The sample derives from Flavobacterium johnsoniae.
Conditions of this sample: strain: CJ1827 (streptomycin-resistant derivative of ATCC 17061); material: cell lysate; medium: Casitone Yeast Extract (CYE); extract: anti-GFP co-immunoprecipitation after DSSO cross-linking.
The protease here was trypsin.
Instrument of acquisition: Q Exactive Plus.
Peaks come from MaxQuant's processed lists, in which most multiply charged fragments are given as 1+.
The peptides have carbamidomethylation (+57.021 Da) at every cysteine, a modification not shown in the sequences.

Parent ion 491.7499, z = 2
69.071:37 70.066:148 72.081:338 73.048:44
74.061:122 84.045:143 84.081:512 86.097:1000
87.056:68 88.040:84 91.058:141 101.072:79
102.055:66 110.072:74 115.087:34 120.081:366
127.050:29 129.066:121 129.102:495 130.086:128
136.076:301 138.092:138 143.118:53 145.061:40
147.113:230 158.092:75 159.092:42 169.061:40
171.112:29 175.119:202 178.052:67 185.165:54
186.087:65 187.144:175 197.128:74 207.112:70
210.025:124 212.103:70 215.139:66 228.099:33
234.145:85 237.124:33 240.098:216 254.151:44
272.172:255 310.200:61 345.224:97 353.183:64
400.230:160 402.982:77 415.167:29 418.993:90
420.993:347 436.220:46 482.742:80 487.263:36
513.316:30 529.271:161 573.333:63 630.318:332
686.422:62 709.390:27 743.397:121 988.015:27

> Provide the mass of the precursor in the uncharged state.
(m/z − 1.00728) × 2 = 981.485 Da.

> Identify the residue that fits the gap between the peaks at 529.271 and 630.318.
Taking the difference yields 101.047, in agreement with threonine (T), residue mass 101.048.

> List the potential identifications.
* [-17.0265]-QQLTEQPR | 0.99

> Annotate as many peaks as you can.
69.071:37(?) 70.066:148(imm P) 72.081:338(?) 73.048:44(?)
74.061:122(imm T) 84.045:143(a1) 84.081:512(?) 86.097:1000(imm L/I)
87.056:68(?) 88.040:84(?) 91.058:141(?) 101.072:79(imm Q)
102.055:66(imm E) 110.072:74(?) 115.087:34(?) 120.081:366(?)
127.050:29(?) 129.066:121(?) 129.102:495(?) 130.086:128(?)
136.076:301(?) 138.092:138(?) 143.118:53(?) 145.061:40(?)
147.113:230(?) 158.092:75(y1-NH3) 159.092:42(?) 169.061:40(?)
171.112:29(?) 175.119:202(y1) 178.052:67(?) 185.165:54(?)
186.087:65(?) 187.144:175(?) 197.128:74(?) 207.112:70(?)
210.025:124(?) 212.103:70(a2) 215.139:66(?) 228.099:33(?)
234.145:85(?) 237.124:33(?) 240.098:216(b2) 254.151:44(?)
272.172:255(y2) 310.200:61(?) 345.224:97(?) 353.183:64(b3)
400.230:160(y3) 402.982:77(?) 415.167:29(?) 418.993:90(?)
420.993:347(?) 436.220:46(b4-H2O) 482.742:80(p-H2O 2+) 487.263:36(?)
513.316:30(?) 529.271:161(y4) 573.333:63(?) 630.318:332(y5)
686.422:62(?) 709.390:27(?) 743.397:121(y6) 988.015:27(?)